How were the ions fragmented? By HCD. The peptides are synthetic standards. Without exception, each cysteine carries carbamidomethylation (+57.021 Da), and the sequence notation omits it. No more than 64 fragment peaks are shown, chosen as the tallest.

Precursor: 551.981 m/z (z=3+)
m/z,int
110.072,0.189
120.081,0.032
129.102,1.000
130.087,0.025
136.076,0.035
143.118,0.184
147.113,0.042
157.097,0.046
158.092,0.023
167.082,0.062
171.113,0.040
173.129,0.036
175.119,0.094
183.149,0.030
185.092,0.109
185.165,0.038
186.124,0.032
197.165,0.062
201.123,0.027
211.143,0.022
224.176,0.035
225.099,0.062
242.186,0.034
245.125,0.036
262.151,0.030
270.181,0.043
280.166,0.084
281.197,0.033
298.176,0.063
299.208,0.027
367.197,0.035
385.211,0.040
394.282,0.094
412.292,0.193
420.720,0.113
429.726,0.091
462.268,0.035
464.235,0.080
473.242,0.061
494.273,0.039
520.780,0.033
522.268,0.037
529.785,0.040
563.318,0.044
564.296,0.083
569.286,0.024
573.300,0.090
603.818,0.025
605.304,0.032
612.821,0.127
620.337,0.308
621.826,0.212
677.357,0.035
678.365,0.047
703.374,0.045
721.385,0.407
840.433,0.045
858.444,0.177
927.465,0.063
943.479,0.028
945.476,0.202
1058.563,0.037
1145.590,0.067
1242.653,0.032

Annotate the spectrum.
imm H at 110.072, a_2 at 143.118, int PS-28 at 157.097, y_1-17 at 158.092, int PS-18 at 167.082, b_2 at 171.113, int SL-28 at 173.129, y_1 at 175.119, int LP-28 at 183.149, int PS at 185.092, int SL at 201.123, int LP at 211.143, int SH at 225.099, int LK at 242.186, y_2-17 at 245.125, y_2 at 262.151, int LPS-18 at 280.166, b_3-18 at 281.197, int LPS at 298.176, b_3 at 299.208, int PSLS at 385.211, b_4-18 at 394.282, b_4 at 412.292, y_8-18^2 at 420.720, y_8^2 at 429.726, y_4 at 462.268, y_9-18^2 at 464.235, y_9^2 at 473.242, y_10-18^2 at 520.780, int PSLSH at 522.268, y_10^2 at 529.785, y_5 at 563.318, y_11-18^2 at 564.296, y_11^2 at 573.300, y_12-18^2 at 612.821, y_6 at 620.337, y_12^2 at 621.826, y_13^2 at 678.365, y_7-18 at 703.374, y_7 at 721.385, y_8-18 at 840.433, y_8 at 858.444, y_9-18 at 927.465, y_9 at 945.476, y_10 at 1058.563, y_11 at 1145.590, y_12 at 1242.653

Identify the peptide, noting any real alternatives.
1. GLKLPSLSHTGTTVSR (high)